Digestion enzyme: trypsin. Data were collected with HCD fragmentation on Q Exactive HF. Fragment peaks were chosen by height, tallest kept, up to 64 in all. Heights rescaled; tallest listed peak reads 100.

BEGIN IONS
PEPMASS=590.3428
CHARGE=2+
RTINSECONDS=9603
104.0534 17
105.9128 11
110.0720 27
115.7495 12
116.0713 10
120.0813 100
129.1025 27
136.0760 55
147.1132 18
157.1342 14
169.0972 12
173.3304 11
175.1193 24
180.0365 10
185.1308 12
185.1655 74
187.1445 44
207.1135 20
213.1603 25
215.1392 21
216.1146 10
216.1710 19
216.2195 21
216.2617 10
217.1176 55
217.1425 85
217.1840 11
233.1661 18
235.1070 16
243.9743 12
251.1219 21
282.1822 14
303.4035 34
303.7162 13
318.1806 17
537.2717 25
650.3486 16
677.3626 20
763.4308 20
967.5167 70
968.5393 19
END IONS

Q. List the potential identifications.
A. VLGFLIENFK
Posterior probability: 99%

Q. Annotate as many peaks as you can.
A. 120.0813: imm(F), 185.1655: a2, 967.5167: y8, 129.1025: y1-H2O, 213.1603: b2, 537.2717: y4, 763.4308: y6, 147.1132: y1, 318.1806: internal LGF, 650.3486: y5

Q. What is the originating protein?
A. Vam6/Vps39-like protein (VPS39, Q96JC1), residues 588 to 597.

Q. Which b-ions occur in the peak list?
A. b2.

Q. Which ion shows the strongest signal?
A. The ion at m/z 120.0813 is imm(F), corresponding to the immonium ion of phenylalanine.

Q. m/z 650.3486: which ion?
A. The ion at m/z 650.3486 is y5, corresponding to the last 5 residues (IENFK), charge 1+.